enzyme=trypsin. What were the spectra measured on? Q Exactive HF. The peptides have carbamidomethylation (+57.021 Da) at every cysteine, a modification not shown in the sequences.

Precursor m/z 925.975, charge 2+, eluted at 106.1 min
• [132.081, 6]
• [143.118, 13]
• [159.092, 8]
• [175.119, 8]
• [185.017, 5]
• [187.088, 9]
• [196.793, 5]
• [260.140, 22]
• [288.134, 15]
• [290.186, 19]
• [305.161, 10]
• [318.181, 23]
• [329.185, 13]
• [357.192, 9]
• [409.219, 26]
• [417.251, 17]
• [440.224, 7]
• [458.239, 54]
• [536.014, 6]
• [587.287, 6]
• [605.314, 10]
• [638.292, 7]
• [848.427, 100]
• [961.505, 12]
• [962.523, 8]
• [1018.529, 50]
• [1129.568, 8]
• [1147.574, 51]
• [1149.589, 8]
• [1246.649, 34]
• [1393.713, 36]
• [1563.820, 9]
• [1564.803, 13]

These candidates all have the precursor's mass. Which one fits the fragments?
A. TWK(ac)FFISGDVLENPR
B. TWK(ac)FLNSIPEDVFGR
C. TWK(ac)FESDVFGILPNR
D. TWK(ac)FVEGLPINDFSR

Result: D, TWK(ac)FVEGLPINDFSR.

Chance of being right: 0.99
Peaks accounted for:
143.12 immonium K(ac)
159.09 immonium W
175.12 y1
260.14 a2
288.13 b2
290.19 internal-K(ac)F-CO
318.18 internal-K(ac)F
357.19 internal-WK(ac)
409.22 y3
417.25 internal-K(ac)FV
440.22 b3-H2O
458.24 b3
605.31 b4
638.29 y5
848.43 y7
961.51 y8
1018.53 y9
1129.57 y10-H2O
1147.57 y10
1246.65 y11
1393.71 y12
1563.82 y13